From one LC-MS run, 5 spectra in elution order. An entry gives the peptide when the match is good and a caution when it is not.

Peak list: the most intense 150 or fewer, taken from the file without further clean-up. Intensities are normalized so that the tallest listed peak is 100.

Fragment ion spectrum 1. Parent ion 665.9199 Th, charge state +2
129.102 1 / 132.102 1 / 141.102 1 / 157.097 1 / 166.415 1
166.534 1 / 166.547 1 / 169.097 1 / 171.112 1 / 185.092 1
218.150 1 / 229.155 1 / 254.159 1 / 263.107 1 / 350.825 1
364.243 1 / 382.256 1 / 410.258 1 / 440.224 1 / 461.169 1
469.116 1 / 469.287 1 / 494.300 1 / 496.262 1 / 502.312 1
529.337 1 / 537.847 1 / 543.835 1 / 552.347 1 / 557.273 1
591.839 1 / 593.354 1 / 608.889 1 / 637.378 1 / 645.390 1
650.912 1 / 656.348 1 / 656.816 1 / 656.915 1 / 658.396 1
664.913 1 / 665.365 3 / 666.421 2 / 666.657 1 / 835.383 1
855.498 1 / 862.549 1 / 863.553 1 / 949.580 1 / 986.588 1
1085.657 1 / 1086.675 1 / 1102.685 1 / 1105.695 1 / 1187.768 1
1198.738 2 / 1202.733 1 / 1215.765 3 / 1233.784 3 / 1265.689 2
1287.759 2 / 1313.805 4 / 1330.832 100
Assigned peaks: y2 = 229.155; y8 = 862.549; y9 = 949.580; y10 = 1105.695; y11 = 1202.733; b3 = 382.256; b4 = 469.287; b7(2+) = 410.258; b9(2+) = 502.312; b10 = 1102.685; b11 = 1215.765; y11-NH3(2+) = 593.354; b3-H2O = 364.243; b6-H2O = 645.390; b9-NH3 = 986.588; b10-NH3 = 1085.657; b11-NH3 = 1198.738; a11 = 1187.768; prec-H2O(2+) = 656.915; prec = 1330.832; y8 13C = 863.553
Best hit: KPRSPPRALVLP
Estimated probability: 60%
Other contenders: none of these 40%

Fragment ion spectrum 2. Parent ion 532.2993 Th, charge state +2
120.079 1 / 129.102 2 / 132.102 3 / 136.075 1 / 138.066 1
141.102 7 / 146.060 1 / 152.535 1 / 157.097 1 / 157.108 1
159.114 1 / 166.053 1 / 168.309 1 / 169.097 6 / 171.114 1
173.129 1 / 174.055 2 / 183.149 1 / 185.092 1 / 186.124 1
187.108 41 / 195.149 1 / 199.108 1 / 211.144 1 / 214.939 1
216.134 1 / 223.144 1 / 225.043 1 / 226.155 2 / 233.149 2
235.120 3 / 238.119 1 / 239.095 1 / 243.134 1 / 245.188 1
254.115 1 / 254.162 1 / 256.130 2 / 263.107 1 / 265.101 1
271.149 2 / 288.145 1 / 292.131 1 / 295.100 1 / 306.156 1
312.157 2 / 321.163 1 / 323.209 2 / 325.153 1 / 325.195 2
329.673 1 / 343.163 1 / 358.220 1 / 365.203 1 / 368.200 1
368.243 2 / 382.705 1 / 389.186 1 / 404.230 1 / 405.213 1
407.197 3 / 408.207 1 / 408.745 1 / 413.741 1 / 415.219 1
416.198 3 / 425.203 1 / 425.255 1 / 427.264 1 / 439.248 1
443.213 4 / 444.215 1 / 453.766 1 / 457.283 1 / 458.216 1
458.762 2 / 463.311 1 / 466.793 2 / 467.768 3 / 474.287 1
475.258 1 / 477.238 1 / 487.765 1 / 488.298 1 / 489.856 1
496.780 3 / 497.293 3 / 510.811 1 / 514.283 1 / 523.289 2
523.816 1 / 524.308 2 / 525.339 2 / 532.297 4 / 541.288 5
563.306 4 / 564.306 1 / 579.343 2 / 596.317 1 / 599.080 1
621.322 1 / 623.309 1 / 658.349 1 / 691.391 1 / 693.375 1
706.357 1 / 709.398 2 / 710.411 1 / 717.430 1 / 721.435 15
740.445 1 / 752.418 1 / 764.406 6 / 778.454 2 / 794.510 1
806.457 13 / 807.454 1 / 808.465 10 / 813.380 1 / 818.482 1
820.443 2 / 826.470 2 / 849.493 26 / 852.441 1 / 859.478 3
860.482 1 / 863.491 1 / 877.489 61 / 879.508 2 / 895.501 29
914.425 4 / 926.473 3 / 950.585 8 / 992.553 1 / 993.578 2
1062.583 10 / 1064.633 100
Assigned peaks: y2 = 187.108; y7 = 721.435; y8 = 808.465; y9 = 895.501; y10 = 992.553; y10(2+) = 496.780; b2 = 169.097; b3 = 256.130; b4 = 343.163; b6 = 596.317; b7 = 693.375; b8 = 764.406; b8(2+) = 382.705; b9 = 877.489; b9(2+) = 439.248; b3-H2O = 238.119; b4-H2O = 325.153; b9-H2O = 859.478; a2 = 141.102; a9 = 849.493; prec-H2O(2+) = 523.289; prec(2+) = 532.297; PS-CO internal = 157.097; LP-CO internal = 183.149; PS internal = 185.092; LP internal = 211.144; PR internal = 254.162; b9-H2O 13C = 860.482
Best hit: APSSPRPALPA
Estimated probability: 99%
Chemical formula: C47H78N14O14 | Mass error: +1.7 ppm | Matched intensity: 45%

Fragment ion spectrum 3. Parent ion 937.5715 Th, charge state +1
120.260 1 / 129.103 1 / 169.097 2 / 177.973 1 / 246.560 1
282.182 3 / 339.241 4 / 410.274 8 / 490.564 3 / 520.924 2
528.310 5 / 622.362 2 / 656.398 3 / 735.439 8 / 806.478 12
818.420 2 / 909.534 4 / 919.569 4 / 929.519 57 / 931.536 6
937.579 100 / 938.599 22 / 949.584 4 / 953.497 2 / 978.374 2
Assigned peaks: y5 = 528.310; y6 = 656.398; b2 = 169.097; b3 = 282.182; b4 = 410.274; b6 = 622.362; b7 = 735.439; b8 = 806.478; prec-H2O = 919.569; PLK internal = 339.241
Best hit: APLKPDLAL
Estimated probability: 98%
Chemical formula: C44H76N10O12 | Mass error: -0.2 ppm | Matched intensity: 19%

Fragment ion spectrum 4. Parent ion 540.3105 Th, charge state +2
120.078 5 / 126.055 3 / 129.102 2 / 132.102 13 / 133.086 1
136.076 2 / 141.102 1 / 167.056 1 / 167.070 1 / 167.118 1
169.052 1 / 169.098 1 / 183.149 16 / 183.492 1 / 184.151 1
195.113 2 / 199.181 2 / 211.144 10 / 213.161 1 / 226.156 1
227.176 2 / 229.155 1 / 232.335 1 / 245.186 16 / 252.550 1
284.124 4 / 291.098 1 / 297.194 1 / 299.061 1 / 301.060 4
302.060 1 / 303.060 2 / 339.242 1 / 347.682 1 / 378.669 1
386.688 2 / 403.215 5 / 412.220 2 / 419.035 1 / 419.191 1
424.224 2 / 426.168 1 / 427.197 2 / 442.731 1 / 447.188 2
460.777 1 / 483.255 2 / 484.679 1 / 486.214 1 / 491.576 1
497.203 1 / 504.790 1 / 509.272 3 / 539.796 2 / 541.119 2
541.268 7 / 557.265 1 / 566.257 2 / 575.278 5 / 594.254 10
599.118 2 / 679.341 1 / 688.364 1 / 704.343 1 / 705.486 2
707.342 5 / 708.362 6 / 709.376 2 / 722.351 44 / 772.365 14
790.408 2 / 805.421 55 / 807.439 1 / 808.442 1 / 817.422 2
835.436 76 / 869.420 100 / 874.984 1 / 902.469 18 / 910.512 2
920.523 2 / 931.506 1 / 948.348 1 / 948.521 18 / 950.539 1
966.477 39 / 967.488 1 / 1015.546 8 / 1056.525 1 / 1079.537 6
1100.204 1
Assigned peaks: y1 = 132.102; y2 = 245.186; b2 = 226.156; b3 = 297.194; b4 = 412.220; b5 = 575.278; b6 = 722.351; b7 = 835.436; b8 = 948.521; y2-H2O = 227.176; b6-H2O = 704.343; b7-H2O = 817.422; a7 = 807.439; a8 = 920.523; PAD internal = 284.124; YFI internal = 424.224; DYF internal = 426.168; PADY internal = 447.188; ADYF internal = 497.203; PADYF internal = 594.254; PADYFI internal = 707.342; imm F = 120.078; imm Y = 136.076; a7 13C = 808.442
Best hit: KPADYFILI
Estimated probability: 95%
Chemical formula: C54H82N10O13 | Mass error: +0.2 ppm | Matched intensity: 38%

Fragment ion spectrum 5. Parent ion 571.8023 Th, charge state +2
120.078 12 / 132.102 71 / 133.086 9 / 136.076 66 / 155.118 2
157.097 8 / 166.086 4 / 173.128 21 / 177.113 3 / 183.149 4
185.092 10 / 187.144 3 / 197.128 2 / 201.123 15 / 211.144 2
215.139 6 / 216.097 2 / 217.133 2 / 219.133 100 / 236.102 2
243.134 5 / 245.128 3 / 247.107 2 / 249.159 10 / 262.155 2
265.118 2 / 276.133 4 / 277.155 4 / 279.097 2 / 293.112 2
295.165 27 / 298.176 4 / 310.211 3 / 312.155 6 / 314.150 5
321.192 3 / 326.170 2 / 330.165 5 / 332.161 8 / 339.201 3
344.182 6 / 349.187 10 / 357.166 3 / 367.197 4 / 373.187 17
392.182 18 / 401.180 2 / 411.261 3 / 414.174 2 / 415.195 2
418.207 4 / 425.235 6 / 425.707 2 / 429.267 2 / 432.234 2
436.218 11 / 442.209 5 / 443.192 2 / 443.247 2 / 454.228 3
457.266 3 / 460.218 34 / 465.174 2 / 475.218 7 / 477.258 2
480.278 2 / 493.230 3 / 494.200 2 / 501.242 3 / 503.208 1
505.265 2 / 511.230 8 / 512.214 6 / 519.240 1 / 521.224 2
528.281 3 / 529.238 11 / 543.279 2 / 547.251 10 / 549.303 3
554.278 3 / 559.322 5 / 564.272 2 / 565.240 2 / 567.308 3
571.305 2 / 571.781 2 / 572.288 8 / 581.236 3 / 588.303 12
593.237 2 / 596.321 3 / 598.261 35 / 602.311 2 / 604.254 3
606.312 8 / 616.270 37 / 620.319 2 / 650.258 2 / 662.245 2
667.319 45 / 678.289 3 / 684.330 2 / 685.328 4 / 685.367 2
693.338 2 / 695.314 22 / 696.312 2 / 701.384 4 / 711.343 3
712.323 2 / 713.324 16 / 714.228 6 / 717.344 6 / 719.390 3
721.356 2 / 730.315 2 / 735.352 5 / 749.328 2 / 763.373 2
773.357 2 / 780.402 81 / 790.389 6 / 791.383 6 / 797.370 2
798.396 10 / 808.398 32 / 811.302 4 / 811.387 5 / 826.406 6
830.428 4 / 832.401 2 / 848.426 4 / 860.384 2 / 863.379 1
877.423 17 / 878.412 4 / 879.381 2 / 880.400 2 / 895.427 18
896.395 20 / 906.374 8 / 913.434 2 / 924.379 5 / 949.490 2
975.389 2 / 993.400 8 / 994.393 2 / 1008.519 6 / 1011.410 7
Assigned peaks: y1 = 132.102; y2 = 295.165; b2 = 277.155; b3 = 392.182; b4 = 505.265; b5 = 606.312; b6 = 719.390; b5-H2O = 588.303; b6-H2O = 701.384; b7-H2O = 830.428; a2 = 249.159; DLT-H2O internal = 312.155; TLE-H2O internal = 326.170; DLT internal = 330.165; TLE internal = 344.182; DLTL internal = 443.247; LTLE internal = 457.266; YDLT internal = 493.230; imm Y = 136.076
Best hit: LYDLTLEYL
Estimated probability: 90%
Chemical formula: C55H83N9O17 | Mass error: -0.6 ppm | Matched intensity: 21%

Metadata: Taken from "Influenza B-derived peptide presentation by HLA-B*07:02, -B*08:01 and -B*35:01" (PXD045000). Sample: Homo sapiens. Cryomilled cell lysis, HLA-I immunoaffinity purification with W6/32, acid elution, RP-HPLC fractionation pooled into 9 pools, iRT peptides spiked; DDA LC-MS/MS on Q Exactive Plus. Data were acquired on peptides that had not been treated with a protease.